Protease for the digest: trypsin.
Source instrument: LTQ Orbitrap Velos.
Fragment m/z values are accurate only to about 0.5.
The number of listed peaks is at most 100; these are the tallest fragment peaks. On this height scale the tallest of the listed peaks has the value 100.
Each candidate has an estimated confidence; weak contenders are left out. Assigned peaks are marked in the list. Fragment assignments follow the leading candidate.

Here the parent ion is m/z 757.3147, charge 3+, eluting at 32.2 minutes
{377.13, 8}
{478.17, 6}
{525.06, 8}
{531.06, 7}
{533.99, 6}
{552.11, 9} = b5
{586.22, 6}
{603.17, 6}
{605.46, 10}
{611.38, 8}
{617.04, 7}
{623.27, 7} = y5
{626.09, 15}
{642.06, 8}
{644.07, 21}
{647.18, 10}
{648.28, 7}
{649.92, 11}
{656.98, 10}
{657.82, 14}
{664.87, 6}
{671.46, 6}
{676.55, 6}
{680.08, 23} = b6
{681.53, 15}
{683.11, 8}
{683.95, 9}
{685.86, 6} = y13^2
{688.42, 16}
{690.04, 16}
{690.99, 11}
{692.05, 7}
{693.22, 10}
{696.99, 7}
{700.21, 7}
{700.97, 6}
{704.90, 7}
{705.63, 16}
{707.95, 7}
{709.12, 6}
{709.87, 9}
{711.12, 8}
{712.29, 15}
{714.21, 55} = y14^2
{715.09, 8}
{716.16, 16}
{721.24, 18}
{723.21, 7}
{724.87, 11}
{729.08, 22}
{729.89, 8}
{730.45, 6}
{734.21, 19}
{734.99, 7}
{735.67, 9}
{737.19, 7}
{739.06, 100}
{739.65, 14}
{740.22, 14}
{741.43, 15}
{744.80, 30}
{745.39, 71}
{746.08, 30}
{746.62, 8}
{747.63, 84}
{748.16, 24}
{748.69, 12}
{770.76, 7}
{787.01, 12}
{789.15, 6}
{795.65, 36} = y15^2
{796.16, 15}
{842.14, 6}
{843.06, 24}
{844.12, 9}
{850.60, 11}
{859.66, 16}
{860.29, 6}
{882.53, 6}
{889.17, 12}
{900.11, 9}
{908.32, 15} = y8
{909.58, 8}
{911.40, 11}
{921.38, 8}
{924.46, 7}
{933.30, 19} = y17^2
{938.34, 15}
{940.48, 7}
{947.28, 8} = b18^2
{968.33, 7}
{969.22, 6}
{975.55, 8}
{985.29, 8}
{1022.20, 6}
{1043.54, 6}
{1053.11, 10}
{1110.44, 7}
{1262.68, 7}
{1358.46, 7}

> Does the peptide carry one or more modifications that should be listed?
No, none.

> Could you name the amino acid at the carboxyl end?
Lysine, K.

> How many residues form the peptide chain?
21 residues long.

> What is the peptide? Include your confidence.
ACETFQYGGCMGNGNNFVTEK
Probability: 0.99
Also possible: none found

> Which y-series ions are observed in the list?
y5, y8, y13, y14, y15 and y17.

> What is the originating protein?
Protein AMBP (AMBP, P02760), residues 255 to 275.

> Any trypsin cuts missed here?
No missed cleavages.

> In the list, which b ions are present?
b5, b6 and b18.